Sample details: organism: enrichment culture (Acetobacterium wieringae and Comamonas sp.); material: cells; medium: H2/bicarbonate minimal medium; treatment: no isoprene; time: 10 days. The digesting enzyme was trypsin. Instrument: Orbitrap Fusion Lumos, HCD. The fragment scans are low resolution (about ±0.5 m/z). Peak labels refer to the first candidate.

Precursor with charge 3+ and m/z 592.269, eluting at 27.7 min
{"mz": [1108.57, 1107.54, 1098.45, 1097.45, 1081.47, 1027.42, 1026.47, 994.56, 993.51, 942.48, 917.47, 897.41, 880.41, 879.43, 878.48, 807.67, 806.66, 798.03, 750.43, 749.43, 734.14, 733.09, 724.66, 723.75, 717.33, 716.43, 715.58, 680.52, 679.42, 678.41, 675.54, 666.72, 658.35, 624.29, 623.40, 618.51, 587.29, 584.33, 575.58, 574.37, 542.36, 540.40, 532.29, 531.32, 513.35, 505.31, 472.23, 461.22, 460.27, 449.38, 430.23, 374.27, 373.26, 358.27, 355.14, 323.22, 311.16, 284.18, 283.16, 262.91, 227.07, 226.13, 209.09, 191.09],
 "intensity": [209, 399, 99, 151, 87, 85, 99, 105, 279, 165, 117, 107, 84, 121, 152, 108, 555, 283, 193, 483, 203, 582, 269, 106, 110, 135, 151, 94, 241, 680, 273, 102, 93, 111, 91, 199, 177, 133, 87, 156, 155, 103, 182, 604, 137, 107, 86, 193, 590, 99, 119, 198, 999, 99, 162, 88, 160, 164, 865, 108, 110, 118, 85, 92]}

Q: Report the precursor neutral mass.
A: The expression (m/z − 1.00728) × 3 evaluates to 1773.785 Da.

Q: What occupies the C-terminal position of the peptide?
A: The residue is lysine (K).

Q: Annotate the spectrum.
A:
373.26 → y3
460.27 → y4
531.32 → y5
678.41 → y6
749.43 → y7
878.48 → y8
993.51 → y9
1107.54 → y10
618.51 → y11 2+
675.54 → y12 2+
733.09 → y13 2+
806.66 → y14 2+
311.16 → b2
897.41 → b7
449.38 → b7 2+
1026.47 → b8
1097.45 → b9
658.35 → b11 2+
513.35 → y5-H2O
283.16 → a2
540.40 → b9-H2O 2+ or b4
374.27 → y3 M+1
461.22 → y4 M+1
532.29 → y5 M+1
679.42 → y6 M+1
994.56 → y9 M+1
1098.45 → b9 M+1
1108.57 → y10 M+1

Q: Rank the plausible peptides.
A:
  YFDNKNDEAFASPEK (confidence 0.99)

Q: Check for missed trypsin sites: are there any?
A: The chain stayed uncut after K5, which makes 1.

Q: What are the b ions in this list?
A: b2, b7, b8, b9 and b11.